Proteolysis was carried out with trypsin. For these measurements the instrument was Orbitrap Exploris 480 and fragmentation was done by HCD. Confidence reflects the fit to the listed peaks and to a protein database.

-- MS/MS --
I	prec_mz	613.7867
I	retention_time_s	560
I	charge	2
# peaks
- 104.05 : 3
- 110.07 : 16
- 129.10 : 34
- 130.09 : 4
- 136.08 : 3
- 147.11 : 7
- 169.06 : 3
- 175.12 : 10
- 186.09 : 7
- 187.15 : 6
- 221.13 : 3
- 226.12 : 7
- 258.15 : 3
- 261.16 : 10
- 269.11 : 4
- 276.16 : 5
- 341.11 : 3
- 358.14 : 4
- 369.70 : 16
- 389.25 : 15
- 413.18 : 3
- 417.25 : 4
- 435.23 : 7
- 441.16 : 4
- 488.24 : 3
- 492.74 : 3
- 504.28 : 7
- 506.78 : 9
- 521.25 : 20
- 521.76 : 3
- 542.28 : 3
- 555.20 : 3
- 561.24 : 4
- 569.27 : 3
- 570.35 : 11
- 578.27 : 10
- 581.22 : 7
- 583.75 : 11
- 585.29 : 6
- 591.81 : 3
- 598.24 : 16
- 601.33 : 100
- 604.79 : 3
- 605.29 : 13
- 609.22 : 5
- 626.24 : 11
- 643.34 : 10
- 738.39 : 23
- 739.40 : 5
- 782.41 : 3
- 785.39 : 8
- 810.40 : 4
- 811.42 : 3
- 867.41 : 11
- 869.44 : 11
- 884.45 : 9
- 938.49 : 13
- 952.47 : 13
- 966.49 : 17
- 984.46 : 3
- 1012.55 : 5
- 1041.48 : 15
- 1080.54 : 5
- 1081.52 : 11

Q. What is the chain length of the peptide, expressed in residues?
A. Number of residues: 11.

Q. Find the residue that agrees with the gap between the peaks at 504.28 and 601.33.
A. That is a gap of 97.05, so it matches proline (P) (residue mass 97.05).

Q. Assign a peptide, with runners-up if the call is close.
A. ANGDMHPDTLR
Conf.: near certain
Other candidates: -

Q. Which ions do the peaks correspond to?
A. {"imm(M)": 104.05, "imm(H)": 110.07, "b(2)-NH3": 169.06, "y(1)": 175.12, "b(2)": 186.09, "MH internal": 269.11, "b(4)-NH3": 341.11, "b(4)": 358.14, "y(6) 2+": 369.70, "y(3)": 389.25, "y(7) 2+": 435.23, "y(8) 2+": 492.74, "y(4)": 504.28, "y(9) 2+": 521.25, "y(10)-H2O 2+": 569.27, "y(10) 2+": 578.27, "a(6)": 598.24, "y(5)": 601.33, "prec-H2O 2+": 604.79, "b(6)-NH3": 609.22, "b(6)": 626.24, "y(6)": 738.39, "y(7)": 869.44, "y(8)": 984.46, "y(9)": 1041.48}

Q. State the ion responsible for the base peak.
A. For m/z 601.33, the assignment is y(5): the last 5 residues (PDTLR), charge 1+.

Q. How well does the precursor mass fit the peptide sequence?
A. The error is +6.4 ppm, given a calculated m/z of 613.7828.

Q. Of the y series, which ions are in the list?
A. y1, y3, y4, y5, y6, y7, y8, y9 and y10.

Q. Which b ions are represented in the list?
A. b2, b4 and b6.